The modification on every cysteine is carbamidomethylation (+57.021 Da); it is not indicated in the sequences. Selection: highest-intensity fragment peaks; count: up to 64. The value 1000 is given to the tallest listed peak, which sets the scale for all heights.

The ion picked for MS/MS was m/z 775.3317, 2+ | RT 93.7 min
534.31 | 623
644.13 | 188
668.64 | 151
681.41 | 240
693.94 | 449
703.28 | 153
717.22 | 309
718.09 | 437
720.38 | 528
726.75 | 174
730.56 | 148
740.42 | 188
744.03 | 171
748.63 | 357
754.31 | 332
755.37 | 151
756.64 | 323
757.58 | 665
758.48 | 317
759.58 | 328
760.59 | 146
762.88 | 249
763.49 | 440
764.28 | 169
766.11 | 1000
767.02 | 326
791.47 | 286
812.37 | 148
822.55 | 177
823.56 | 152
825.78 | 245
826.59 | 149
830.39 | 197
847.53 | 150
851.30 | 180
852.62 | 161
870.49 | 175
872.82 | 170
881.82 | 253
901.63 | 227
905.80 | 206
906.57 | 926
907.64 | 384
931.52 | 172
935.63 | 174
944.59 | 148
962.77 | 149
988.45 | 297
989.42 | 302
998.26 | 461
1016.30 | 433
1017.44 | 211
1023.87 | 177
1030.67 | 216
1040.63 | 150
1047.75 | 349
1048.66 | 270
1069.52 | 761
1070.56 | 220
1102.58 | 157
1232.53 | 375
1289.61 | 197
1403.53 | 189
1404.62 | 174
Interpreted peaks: y4 (534.31) | y5 (720.38) | y6 (791.47) | y7 (906.57) | y8 (1069.52) | y9 (1232.53) | y10^2 (681.41) | b7 (830.39) | b8 (1016.30) | b10 (1289.61) | b11 (1403.53) | b7-H2O (812.37) | a8 (988.45) | p-H2O^2 (766.11) | y7+i (907.64) | b8+i (1017.44) | y8+i (1070.56) | b11+i (1404.62)
Match: STEYYDAWCLNK
Conf.: 99%
Error: -4.3 ppm
Explained intensity: 39%
Cleavages seen: 9 of 11

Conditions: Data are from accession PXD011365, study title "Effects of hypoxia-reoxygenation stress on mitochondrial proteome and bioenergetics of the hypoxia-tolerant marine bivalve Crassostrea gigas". The sample originates from Magallana gigas. Experimental condition: material: gill mitochondria; extract: phosphoprotein-enriched mitochondrial proteins. Digestion protease: trypsin. Fragmentation was done with CID. Low-resolution MS/MS; allow 0.5 m/z on fragment masses.